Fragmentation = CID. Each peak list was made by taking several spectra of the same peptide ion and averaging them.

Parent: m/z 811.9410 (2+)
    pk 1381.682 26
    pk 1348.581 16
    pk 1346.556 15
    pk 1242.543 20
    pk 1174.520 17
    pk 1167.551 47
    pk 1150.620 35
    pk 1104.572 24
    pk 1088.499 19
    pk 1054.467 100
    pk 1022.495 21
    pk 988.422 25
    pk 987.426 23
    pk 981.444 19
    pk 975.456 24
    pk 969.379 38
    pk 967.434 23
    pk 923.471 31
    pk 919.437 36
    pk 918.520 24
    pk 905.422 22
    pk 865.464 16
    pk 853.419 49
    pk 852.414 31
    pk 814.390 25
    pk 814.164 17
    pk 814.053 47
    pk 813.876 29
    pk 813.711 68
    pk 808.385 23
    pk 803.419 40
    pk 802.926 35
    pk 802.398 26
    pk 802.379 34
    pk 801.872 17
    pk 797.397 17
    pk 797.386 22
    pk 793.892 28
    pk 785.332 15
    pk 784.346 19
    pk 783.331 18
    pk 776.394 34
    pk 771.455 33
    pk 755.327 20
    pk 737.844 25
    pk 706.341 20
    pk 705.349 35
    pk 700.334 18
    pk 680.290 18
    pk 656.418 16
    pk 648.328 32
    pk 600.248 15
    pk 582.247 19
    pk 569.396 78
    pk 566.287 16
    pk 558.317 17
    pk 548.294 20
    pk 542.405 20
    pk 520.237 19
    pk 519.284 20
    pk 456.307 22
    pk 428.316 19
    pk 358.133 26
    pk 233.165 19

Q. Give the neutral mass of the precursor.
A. From (m/z − 1.00728) × 2 we get 1621.867 Da.

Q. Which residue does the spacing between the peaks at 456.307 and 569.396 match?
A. The interval measures 113.089 and matches leucine or isoleucine (L/I), residue mass 113.084.

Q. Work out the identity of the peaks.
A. [(519.284, "y5"), (648.328, "y6"), (705.349, "y7"), (852.414, "y8"), (967.434, "y9"), (1054.467, "y10"), (1167.551, "y11"), (1381.682, "y13"), (456.307, "b4"), (569.396, "b5"), (656.418, "b6"), (771.455, "b7"), (918.520, "b8"), (1104.572, "b10"), (428.316, "a4"), (802.926, "p-H2O++"), (803.419, "p-NH3++"), (706.341, "y7 M+1")]

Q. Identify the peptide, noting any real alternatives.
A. KITLISDFGEISGSR
How sure: high
Next best: none in contention

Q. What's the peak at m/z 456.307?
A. Ion: b4. m/z: 456.307. Corresponds to the first 4 residues (KITL), charge 1+.

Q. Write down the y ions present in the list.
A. y5, y6, y7, y8, y9, y10, y11 and y13.

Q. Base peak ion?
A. The signal at m/z 1054.467 is annotated y10: the last 10 residues (SDFGEISGSR), charge 1+.

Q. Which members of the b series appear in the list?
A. b4, b5, b6, b7, b8 and b10.